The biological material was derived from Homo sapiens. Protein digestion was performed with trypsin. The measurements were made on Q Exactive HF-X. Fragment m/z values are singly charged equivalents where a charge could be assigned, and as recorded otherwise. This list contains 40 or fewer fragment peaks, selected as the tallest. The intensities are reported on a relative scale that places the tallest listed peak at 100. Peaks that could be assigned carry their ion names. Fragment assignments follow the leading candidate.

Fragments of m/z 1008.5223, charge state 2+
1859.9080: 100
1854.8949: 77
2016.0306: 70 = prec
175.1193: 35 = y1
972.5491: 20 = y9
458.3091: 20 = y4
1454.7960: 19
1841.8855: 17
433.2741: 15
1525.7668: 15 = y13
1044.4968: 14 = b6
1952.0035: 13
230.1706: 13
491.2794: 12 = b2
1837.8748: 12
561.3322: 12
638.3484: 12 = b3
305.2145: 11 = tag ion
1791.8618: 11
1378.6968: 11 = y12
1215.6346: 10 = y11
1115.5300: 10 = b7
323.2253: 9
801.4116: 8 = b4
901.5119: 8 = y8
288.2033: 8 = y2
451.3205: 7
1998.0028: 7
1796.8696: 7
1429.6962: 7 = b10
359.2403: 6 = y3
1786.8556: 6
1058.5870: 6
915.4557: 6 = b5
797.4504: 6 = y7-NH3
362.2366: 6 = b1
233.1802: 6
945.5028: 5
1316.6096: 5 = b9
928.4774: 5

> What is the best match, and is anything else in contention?
[+304.2071]-GEFYNEASNLQ[+0.9840]VAIR 99%